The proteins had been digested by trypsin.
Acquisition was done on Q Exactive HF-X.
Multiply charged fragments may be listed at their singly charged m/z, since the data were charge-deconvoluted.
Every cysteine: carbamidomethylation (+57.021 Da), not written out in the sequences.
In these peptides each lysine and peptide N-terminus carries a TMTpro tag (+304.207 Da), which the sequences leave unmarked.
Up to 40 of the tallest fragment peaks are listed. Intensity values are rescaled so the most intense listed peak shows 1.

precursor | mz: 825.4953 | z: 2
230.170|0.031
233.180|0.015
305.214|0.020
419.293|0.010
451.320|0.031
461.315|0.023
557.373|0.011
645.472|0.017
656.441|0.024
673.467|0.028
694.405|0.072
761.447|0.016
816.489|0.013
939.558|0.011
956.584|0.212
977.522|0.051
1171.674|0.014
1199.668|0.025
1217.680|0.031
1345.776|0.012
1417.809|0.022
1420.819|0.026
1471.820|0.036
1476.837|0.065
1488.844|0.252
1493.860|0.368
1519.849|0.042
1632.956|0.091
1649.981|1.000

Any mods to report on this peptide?
None.

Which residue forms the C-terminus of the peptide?
Lysine, symbol K.

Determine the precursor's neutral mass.
The neutral mass is 1648.976 Da, from (m/z − 1.00728) × 2.

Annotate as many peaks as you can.
451.32: y1
694.41: y3
977.52: y6
461.32: b1
673.47: b3
956.58: b6
1199.67: b8
557.37: b2-17
656.44: b3-17
939.56: b6-17
645.47: a3
1171.67: a8
816.49: precursor-18^2
1649.98: precursor
305.21: tag ion

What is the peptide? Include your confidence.
RLVPADNEK
Chance of being right: 0.99

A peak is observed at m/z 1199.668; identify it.
m/z 1199.668, ion b8, the first 8 residues (RLVPADNE), charge 1+.

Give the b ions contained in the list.
b1, b3, b6 and b8.